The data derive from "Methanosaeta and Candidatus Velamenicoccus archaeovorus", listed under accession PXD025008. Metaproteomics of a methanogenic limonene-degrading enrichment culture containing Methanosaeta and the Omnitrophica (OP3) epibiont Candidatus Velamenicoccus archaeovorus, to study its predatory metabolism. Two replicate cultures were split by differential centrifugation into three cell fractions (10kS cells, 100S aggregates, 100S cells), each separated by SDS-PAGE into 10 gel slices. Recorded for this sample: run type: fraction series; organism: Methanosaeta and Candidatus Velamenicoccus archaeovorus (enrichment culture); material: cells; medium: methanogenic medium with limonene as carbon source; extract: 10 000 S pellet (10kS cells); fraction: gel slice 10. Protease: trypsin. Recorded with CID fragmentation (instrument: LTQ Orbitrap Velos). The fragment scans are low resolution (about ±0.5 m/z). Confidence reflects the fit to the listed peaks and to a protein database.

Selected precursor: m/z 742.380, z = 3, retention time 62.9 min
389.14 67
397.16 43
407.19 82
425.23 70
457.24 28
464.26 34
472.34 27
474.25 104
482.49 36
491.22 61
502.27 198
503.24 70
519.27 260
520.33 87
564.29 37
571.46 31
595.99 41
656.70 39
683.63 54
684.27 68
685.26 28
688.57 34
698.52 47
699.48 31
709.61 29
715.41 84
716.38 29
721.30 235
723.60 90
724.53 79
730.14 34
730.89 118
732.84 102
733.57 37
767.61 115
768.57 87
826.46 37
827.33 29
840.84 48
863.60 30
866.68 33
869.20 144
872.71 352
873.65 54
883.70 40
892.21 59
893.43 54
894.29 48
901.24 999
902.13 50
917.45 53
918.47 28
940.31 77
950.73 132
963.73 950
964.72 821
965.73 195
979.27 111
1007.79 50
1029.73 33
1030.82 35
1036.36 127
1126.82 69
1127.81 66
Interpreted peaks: y_17^2+ = 901.24 | y_16^2+ = 872.71 | y_18^2+ = 950.73 | y_21^2+ = 1036.36 | y_19^2+ = 979.27 | y_22^3+ or b_10 = 723.60 | b_6-18 = 407.19 | b_6 = 425.23 | y_8 = 917.45 | b_7-18 = 464.26 | y_8 iso1 = 918.47
Top candidate: GPGGGVGPGSPVEM[+15.9949]LADRLDLSK (90%)
Monoisotopic mass: 2224.1158 Da | Backbone bonds with an ion: 6 of 22 | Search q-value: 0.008 | Neutral mass: 2224.118 Da | Order not shown by the fragments: G1-P2, P8-L15, A16-K23